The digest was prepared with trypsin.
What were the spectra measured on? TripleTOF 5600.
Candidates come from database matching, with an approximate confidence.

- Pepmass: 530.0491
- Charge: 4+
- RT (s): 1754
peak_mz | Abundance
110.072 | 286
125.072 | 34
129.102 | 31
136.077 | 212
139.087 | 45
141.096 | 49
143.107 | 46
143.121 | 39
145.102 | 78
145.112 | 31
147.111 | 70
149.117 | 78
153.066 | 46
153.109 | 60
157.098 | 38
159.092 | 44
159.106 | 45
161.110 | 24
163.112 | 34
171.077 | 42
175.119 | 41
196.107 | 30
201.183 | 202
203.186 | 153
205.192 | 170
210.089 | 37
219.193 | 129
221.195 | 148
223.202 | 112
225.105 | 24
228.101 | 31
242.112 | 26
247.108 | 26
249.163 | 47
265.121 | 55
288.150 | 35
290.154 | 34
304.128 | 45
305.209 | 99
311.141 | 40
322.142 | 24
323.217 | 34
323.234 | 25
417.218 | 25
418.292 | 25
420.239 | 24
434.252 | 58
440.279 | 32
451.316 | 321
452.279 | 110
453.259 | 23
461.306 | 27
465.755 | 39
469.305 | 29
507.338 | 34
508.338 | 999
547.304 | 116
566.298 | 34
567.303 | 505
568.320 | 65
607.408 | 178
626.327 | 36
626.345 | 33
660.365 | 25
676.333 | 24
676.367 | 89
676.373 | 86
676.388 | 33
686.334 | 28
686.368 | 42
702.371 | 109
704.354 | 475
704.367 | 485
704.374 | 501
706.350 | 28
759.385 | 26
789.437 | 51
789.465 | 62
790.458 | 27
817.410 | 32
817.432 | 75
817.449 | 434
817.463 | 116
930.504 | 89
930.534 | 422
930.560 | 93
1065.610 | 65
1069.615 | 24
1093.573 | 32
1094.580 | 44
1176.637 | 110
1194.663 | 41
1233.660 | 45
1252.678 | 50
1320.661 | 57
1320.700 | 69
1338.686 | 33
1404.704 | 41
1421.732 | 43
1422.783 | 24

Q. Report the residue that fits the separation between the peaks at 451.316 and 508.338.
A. Peak-to-peak difference 57.022; matches glycine (G), residue mass 57.021.

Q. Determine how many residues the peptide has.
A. It has 14 residues.

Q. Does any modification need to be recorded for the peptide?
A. Yes; an iTRAQ 8-plex tag on the N-terminus and an iTRAQ 8-plex tag on K14.

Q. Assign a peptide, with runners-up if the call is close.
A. (itraq8)-FDHILYTGSTAVGK(itraq8)
Confidence in the match: secure
Close rivals: none found

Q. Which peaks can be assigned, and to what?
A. 110.072 immonium H; 129.102 int VG-CO; 136.077 immonium Y; 157.098 int VG; 451.316 y1; 452.279 b1; 508.338 y2; 547.304 b6 2+; 567.303 b2; 607.408 y3; 626.345 b8 2+; 676.373 a3; 704.367 b3; 817.449 b4; 930.534 b5; 1176.637 b7-H2O; 1233.660 b8-H2O; 1320.700 b9-H2O; 1338.686 b9; 1421.732 b10-H2O

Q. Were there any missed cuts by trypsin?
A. No missed cleavages.

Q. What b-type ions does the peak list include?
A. b1, b2, b3, b4, b5, b6, b8 and b9.

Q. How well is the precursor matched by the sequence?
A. Theory gives m/z 530.0517; the error is then -5.0 ppm.